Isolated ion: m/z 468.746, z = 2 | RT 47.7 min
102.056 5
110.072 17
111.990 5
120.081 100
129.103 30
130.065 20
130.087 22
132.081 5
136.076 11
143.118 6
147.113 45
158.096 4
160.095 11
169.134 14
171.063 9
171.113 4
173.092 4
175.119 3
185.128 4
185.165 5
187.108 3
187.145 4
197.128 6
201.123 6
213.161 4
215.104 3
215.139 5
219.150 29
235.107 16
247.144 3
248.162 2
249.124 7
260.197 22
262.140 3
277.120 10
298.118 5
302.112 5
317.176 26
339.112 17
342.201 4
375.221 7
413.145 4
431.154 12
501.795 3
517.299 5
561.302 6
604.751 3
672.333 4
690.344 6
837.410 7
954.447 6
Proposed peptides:
1. VFEWDIK [0.99]
Mods: none; Elemental formula: C46H65N9O12; Calculated mass: 935.4753 Da; Intensity explained: 57%; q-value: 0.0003; Precursor neutral mass: 935.477 Da; Order not fixed by the main ion series: none
Annotated peaks:
102.056 5 Imm-E
110.072 17 ?
111.990 5 ?
120.081 100 Imm-F
129.103 30 y1-H2O
130.065 20 ?
130.087 22 y1-NH3
132.081 5 ?
136.076 11 ?
143.118 6 ?
147.113 45 y1
158.096 4 ?
160.095 11 ?
169.134 14 ?
171.063 9 ?
171.113 4 ?
173.092 4 ?
175.119 3 ?
185.128 4 ?
185.165 5 ?
187.108 3 ?
187.145 4 ?
197.128 6 ?
201.123 6 ?
213.161 4 ?
215.104 3 ?
215.139 5 ?
219.150 29 a2
235.107 16 ?
247.144 3 b2
248.162 2 ?
249.124 7 FE-CO internal
260.197 22 y2
262.140 3 ?
277.120 10 FE internal
298.118 5 ?
302.112 5 WD internal
317.176 26 ?
339.112 17 ?
342.201 4 ?
375.221 7 y3
413.145 4 EWD-H2O internal
431.154 12 EWD internal
501.795 3 ?
517.299 5 ?
561.302 6 y4
604.751 3 ?
672.333 4 y5-H2O
690.344 6 y5
837.410 7 y6
954.447 6 ?

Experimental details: Sample conditions: organism: Treponema pedis; material: cell pellet. Protein digestion was performed with trypsin. The peptides were measured on Q Exactive.